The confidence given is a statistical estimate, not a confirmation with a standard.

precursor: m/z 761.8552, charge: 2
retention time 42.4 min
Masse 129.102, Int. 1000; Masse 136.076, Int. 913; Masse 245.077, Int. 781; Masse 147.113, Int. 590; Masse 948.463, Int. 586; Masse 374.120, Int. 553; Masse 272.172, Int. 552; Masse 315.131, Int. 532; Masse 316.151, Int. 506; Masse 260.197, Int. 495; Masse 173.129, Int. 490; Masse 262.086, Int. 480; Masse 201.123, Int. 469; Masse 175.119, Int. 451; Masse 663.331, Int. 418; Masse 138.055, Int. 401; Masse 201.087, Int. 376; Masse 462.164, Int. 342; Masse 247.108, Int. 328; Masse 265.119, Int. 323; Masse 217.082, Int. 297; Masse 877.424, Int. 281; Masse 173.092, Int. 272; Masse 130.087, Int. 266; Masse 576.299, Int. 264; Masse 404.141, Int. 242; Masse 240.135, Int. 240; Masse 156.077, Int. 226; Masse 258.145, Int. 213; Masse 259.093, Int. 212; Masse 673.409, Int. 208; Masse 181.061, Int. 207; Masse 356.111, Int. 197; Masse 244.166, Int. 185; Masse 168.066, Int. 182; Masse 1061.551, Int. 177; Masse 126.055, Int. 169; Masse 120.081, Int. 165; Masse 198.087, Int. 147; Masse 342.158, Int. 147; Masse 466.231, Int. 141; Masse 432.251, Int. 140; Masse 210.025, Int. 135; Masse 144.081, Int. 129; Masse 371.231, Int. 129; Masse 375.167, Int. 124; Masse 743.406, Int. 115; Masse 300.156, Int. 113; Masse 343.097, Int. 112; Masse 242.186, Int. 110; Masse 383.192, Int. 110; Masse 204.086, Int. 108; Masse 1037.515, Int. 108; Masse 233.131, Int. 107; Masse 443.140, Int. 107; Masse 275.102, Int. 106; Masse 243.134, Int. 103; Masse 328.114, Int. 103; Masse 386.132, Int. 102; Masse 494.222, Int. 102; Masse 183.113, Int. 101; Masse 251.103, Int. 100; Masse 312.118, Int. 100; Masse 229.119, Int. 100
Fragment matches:
y1	147.113
y2	260.197
y6	576.299
y7	663.331
y9	877.424
y10	948.463
y11	1061.551
b2	201.087
b3	315.131
b4	462.164
y1-H2O	129.102
y1-NH3	130.087
y2-H2O	242.186
a2	173.092
int. IAD	300.156
int. NM(ox)I	375.167
Peptide call: AENM(ox)IADVSGSGDIK - 99%
Modifications: oxidation on M4
Theoretical neutral mass: 1521.6981 Da
Intensity explained: 34%
From protein: Putative auto-transporter adhesin head GIN domain-containing protein (TDE_0902, Q73P97)
Taxon: Treponema denticola
Measured neutral mass: 1521.696 Da

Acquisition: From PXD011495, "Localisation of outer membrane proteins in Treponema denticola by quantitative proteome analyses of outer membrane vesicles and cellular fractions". The analysed material came from Treponema denticola ATCC 35405. Recorded for this sample: strain: ATCC 35405. Cleavage enzyme: trypsin. The instrument in this experiment was Q Exactive; ions were fragmented by HCD.